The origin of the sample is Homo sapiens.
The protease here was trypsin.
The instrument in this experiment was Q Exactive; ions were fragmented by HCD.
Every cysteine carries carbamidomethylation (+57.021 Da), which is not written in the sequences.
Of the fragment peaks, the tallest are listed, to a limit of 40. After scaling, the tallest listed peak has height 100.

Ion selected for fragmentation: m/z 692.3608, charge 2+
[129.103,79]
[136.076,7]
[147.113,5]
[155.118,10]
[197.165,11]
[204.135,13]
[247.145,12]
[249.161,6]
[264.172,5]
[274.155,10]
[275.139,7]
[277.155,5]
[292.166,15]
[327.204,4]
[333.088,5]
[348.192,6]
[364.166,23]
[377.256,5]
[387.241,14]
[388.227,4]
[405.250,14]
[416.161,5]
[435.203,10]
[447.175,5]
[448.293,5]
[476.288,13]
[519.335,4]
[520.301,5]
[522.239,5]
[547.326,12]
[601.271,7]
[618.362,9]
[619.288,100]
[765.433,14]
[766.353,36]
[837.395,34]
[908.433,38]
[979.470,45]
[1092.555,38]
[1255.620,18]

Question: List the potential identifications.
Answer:
1. KYLAAAFPSACGK (99%)

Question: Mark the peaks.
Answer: 147.11: y1+ +K; 204.14: y2+ +G; 364.17: y3+ +C; 435.20: y4+ +A; 522.24: y5+ +S; 619.29: y6+ +P; 766.35: y7+ +F; 837.40: y8+ +A; 908.43: y9+ +A; 979.47: y10+ +A; 1092.56: y11+ +L; 1255.62: y12+ +Y; 292.17: b2+ +KY; 405.25: b3+ +L; 476.29: b4+ +A; 547.33: b5+ +A; 618.36: b6+ +A; 765.43: b7+ +F; 129.10: y1-H2O+; 274.16: b2-H2O+; 275.14: b2-NH3+; 387.24: b3-H2O+; 388.23: b3-NH3+; 264.17: a2+; 377.26: a3+; 448.29: a4+; 249.16: internal-YL-CO; 277.16: internal-YL; 327.20: internal-LAAA; 348.19: internal-YLA; 416.16: internal-PSAC; 136.08: immonium Y

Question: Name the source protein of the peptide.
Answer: Phosphoenolpyruvate carboxykinase, cytosolic [GTP] (PCK1, P35558), residues 278 to 290.

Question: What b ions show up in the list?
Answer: b2, b3, b4, b5, b6 and b7.

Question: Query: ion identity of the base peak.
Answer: For m/z 619.288, the assignment is y6+: the last 6 residues (PSACGK), charge 1+.